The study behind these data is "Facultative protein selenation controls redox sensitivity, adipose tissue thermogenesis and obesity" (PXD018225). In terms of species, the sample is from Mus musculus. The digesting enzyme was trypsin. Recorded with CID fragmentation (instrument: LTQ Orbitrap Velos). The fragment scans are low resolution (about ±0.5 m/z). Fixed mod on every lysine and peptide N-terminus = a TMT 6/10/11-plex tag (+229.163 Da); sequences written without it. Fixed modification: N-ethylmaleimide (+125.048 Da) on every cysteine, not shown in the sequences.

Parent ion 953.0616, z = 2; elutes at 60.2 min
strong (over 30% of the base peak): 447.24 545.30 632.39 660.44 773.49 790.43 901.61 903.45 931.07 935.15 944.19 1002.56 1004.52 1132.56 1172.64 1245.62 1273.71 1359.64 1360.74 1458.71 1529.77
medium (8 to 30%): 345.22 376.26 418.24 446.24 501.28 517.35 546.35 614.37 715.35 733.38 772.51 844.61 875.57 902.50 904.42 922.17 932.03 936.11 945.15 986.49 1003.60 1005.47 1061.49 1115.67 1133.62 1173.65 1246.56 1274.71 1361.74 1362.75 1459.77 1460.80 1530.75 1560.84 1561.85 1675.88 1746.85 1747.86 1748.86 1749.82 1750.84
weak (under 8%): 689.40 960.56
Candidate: DTVSTGLTGALNVAK (99%)
Molecular formula: C77[13C]8H147N19[15N]2O27
Monoisotopic mass: 1904.0984 Da
Share of listed intensity explained: 80%
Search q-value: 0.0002
Protein match: Perilipin-4 (Plin4, A0A571BEC9)
Species: Mus musculus
Precursor neutral mass: 1904.109 Da
Order taken from the database: none
What each peak is:
345.22,b1
376.26,y1
418.24,a2
446.24,b2
447.24,y2
517.35,a3
545.30,b3
546.35,y3
614.37,b4-H2O
632.39,b4
660.44,y4
715.35,b5-H2O
733.38,b5
773.49,y5
790.43,b6
844.61,y6
901.61,y7
902.50,y7 M+1
903.45,b7
904.42,b7 M+1
944.19,p-H2O^2
986.49,b8-H2O
1002.56,y8
1003.60,y8 M+1
1004.52,b8
1005.47,b8 M+1
1061.49,b9
1115.67,y9
1132.56,b10
1133.62,b10 M+1
1172.64,y10
1173.65,y10 M+1
1245.62,b11
1246.56,b11 M+1
1273.71,y11
1274.71,y11 M+1
1359.64,b12
1360.74,y12
1361.74,y12 M+1
1458.71,b13
1529.77,b14
1530.75,b14 M+1
1560.84,y14
1561.85,y14 M+1